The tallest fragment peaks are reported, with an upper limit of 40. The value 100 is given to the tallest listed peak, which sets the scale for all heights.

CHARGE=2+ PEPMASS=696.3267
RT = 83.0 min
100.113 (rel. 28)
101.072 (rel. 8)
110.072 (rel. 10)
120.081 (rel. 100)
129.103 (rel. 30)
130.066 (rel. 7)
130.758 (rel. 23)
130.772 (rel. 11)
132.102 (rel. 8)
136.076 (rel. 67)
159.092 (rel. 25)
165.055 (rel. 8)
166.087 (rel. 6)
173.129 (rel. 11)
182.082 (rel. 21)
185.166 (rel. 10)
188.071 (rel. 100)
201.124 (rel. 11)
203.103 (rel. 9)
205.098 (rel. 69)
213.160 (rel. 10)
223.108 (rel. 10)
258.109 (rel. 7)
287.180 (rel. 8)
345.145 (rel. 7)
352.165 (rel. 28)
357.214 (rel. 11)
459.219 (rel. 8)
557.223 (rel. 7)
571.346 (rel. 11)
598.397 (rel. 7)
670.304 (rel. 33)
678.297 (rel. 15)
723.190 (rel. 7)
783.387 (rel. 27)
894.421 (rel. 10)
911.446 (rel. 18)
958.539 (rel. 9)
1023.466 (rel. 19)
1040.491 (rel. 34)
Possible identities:
  LPESENLQEFW	confident
Chemical formula: C64H90N14O21 | Precursor error: -1.2 ppm | Share of listed intensity explained: 46% | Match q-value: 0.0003 | Protein: Fatty acid synthase (FASN, P49327) | Location: 13-23 | Observed mass: 1390.639 Da
Interpreted peaks: Q immonium at 101.07 | F immonium at 120.08 | W immonium at 159.09 | y1 at 205.10 | int QE at 258.11 | y2 at 352.17 | int PESEN at 557.22 | b6 at 670.30 | b7 at 783.39 | b8-NH3 at 894.42 | b8 at 911.45 | b9-NH3 at 1023.47 | b9 at 1040.49

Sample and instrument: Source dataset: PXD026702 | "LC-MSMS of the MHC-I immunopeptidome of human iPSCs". The specimen is from Homo sapiens. Cell pellets lysed in detergent buffer, MHC-I complexes immunoprecipitated with W6/32 beads, acid-eluted, peptides desalted on C18 stage tips; nanoLC C18 (56 or 106 min gradient) on Q Exactive HF, positive mode, top-20 DDA. Protease: none. Acquired on Q Exactive HF.